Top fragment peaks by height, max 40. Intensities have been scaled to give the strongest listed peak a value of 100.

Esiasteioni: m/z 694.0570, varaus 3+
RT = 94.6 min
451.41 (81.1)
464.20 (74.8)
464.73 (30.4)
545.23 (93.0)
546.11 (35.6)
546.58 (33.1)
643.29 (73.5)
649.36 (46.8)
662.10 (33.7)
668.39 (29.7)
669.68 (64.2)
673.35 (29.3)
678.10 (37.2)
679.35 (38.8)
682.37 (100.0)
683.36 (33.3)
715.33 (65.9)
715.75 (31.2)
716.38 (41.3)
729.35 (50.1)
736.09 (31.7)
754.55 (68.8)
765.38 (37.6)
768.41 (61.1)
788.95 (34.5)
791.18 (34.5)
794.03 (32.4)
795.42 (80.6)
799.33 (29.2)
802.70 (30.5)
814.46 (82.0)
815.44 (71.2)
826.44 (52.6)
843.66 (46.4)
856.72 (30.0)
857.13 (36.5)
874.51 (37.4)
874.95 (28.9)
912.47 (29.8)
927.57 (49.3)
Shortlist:
  (tmtpro)-VDPVVIMQVIHPDGTR [highly likely]
Mods: a TMTpro tag on the N-terminus
Chemical formula: C86[13C]7H155N23[15N]2O26S
Cleavages seen: 7 of 15
Order not fixed by the main ion series: V1-V4, M7-V9, P12-D13, G14-R16
Identified fragments: 545.23 (y5), 546.11 (y5 13C), 643.29 (b9++), 682.37 (y6), 715.33 (b4), 768.41 (b11++), 795.42 (y7), 814.46 (b5), 874.51 (b13++), 927.57 (b6)

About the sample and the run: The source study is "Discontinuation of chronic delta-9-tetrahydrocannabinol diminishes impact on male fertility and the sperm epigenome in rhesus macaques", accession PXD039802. This one is from Macaca mulatta. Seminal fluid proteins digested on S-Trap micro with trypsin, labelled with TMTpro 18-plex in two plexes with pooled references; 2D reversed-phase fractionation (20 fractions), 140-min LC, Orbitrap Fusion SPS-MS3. Recorded for this sample: run type: fraction series; material: seminal fluid; mixed conditions: pre-THC, moderate THC, heavy THC and post-discontinuation samples plus pooled reference. The protease here was trypsin. Mass spectrometer: Orbitrap Fusion. MS2 resolution: low (0.5 m/z tolerance).